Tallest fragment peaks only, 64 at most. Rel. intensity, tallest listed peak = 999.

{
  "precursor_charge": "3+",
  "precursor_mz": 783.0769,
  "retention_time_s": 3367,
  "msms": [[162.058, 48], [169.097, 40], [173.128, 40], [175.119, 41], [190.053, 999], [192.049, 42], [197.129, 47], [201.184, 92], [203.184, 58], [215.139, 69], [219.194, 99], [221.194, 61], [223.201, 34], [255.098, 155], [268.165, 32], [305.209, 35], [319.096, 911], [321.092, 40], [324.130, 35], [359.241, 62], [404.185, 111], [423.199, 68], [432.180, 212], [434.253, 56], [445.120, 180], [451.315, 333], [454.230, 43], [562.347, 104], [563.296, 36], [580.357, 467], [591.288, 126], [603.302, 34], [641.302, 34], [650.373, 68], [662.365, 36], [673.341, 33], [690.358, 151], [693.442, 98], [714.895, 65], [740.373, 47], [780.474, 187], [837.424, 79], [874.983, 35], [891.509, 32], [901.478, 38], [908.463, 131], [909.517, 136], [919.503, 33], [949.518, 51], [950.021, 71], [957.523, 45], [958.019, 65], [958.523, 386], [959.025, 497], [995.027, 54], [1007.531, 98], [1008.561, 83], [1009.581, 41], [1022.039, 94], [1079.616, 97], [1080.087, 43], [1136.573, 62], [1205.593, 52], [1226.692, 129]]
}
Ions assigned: 451.32 [y(1) +K(itraq8)], 580.36 [y(2) +E], 693.44 [y(3) +I], 780.47 [y(4) +S], 909.52 [y(5) +E], 1079.62 [y(7) +AV], 1226.69 [y(8) +F], 958.52 [y(15)^2+], 190.05 [b(1) +(ac)-M(ox)], 319.10 [b(2) +E], 432.18 [b(3) +L], 562.35 [y(2)-H2O], 891.51 [y(5)-H2O], 901.48 [y(14)-NH3^2+], 949.52 [y(15)-H2O^2+], 950.02 [y(15)-NH3^2+], 255.10 [b(2)-CH4SO], 162.06 [a(1)], 404.19 [a(3)], 169.10 [internal PA], 268.17 [internal PAV], 324.13 [internal GEH], 423.20 [internal VGEH], 454.23 [internal PAVGE], 591.29 [internal PAVGEH], 305.21 [tag ion], 959.03 [y(15)^2+ isotope]
Sequence: (ac)-M(ox)ELPAVGEHVFAVESIEK(itraq8), firm, 99%
Share of listed intensity explained: 70%
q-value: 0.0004
Residues the ladder does not order: P4-V10, A12-V13

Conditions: The sample was prepared from Rattus rattus. Sample details: material: INS-1E insulinoma cells; strain: INS-1E. Peptides were produced with trypsin as the protease. Acquisition details: instrument LTQ Orbitrap Velos, fragmentation HCD.